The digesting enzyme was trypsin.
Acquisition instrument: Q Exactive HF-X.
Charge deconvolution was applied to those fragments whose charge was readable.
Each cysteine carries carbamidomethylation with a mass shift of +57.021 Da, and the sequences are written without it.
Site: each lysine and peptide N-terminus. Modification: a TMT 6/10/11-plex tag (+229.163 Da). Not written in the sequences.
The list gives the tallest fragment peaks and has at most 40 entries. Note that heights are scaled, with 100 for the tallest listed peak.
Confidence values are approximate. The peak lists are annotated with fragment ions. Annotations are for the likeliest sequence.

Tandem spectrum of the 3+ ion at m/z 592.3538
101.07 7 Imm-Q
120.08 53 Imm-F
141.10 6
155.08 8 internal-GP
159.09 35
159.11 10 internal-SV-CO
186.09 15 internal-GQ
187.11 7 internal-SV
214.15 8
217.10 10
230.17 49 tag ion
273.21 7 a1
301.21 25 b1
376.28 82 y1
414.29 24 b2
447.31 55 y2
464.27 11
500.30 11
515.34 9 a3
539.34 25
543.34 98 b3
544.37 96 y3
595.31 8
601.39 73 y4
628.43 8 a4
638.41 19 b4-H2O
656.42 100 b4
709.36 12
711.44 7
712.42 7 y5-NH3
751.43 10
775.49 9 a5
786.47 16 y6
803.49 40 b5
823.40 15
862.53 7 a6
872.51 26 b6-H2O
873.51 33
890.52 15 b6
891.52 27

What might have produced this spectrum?
AIELFSVGQGPAK
Certainty: 99%